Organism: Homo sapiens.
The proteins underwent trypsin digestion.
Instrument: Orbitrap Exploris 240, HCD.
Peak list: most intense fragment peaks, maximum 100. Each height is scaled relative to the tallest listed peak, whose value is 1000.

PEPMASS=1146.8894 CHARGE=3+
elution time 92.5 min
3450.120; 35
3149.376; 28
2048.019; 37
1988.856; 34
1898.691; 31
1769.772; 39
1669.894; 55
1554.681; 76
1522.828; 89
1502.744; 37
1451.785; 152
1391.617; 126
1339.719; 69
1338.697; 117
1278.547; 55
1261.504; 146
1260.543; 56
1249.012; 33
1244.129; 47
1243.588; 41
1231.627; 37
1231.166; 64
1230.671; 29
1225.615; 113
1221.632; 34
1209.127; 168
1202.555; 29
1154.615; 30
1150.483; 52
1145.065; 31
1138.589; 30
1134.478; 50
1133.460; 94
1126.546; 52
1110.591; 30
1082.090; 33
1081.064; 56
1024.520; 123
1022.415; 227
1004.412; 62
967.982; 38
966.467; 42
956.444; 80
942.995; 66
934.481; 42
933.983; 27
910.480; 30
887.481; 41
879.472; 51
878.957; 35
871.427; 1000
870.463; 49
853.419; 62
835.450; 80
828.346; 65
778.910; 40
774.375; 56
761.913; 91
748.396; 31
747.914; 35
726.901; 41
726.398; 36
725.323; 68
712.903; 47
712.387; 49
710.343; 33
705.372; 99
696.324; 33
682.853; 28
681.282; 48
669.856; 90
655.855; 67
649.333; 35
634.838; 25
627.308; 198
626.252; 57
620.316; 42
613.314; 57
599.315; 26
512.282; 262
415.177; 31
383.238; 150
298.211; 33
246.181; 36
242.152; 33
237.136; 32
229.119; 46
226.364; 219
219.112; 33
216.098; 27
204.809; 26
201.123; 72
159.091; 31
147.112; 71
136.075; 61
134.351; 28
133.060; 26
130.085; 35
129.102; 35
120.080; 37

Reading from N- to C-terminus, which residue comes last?
Lysine, K.

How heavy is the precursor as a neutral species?
Subtract 1.00728 from the m/z and multiply the result by 3: 3437.646 Da.

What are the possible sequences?
DLGEEHFKGLVLIAFSQYLQQC[Trioxidation]PFDEHVK
Match confidence: 90%

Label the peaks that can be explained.
y1 147.11, y2 246.18, y3 383.24, y4 512.28, y5 627.31, y6 774.38, y7 871.43, y8 1022.42, y9 1150.48, y10 1278.55, y11 1391.62, y11++ 696.32, y12 1554.68, y14 1769.77, b2 229.12, b4 415.18, b6 681.28, b7 828.35, b8 956.44, b10 1126.55, b11 1225.62, b11++ 613.31, b12 1338.70, b12++ 669.86, b13 1451.79, b13++ 726.40, b14 1522.83, b14++ 761.91, b15 1669.89, b15++ 835.45, b16++ 878.96, b17++ 943.00, b18 2048.02, b18++ 1024.52, b19++ 1081.06, b21++ 1209.13, y1-H2O 129.10, y1-NH3 130.09, y7-H2O 853.42, y8-H2O 1004.41, y9-NH3 1133.46, y10-H2O 1260.54, y10-NH3 1261.50, b16-NH3++ 870.46, b17-H2O++ 933.98, b17-NH3++ 934.48, a2 201.12, internal SQ 216.10, internal AF 219.11, internal HV 237.14, internal LIA 298.21, internal PFDEH 626.25, internal PFDEHV 725.32, immonium F 120.08, immonium Y 136.08, b13++ iso1 726.90

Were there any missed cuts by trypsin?
1 found, after K8.

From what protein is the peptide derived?
Albumin (ALB, P02769, Bos taurus), residues 37 to 65.

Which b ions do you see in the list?
b2, b4, b6, b7, b8, b10, b11, b12, b13, b14, b15, b16, b17, b18, b19 and b21.